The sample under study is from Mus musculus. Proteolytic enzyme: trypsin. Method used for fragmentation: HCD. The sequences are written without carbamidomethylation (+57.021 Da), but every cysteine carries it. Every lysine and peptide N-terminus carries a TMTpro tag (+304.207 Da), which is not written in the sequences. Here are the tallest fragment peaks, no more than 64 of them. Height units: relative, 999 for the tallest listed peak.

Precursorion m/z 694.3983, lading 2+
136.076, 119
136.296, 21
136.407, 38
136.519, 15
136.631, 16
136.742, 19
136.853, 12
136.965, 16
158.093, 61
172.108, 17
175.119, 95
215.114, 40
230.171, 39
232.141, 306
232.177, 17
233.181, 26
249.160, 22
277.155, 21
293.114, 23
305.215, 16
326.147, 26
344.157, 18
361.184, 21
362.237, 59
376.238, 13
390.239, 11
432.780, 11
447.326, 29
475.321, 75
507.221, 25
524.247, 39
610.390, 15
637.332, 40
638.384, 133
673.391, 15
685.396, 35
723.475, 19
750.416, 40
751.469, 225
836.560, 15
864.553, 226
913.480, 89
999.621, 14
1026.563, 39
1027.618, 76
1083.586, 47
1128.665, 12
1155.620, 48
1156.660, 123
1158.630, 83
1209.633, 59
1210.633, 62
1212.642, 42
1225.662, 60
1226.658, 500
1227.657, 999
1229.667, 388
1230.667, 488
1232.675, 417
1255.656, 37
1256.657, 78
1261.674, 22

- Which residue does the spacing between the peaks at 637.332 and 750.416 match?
  A residue mass of 113.084, that of leucine or isoleucine (L/I), matches the observed gap of 113.084.

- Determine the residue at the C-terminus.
  Arginine, symbol R.

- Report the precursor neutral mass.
  1386.782 Da, where the mass equals 2 times (m/z − 1.00728).

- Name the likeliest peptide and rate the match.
  GIYLLYEGR
ID confidence: confident
Close rivals: none

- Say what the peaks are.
  232.14 (y2) | 864.55 (b5) | 751.47 (b4) | 638.38 (b3) | 1156.66 (b7) | 136.08 (Y immonium) | 175.12 (y1) | 913.48 (y7) | 1027.62 (b6) | 475.32 (b2) | 158.09 (y1-NH3) | 362.24 (b1) | 750.42 (y6) | 215.11 (y2-NH3) | 637.33 (y5) | 1026.56 (y8) | 524.25 (y4) | 685.40 (precursor-H2O²⁺) | 447.33 (a2) | 507.22 (y4-NH3) | 361.18 (y3) | 723.48 (a4) | 344.16 (y3-NH3) | 305.22 (intact tag) | 610.39 (a3) | 836.56 (a5) | 999.62 (a6) | 1128.67 (a7) | 390.24 (int. IYL)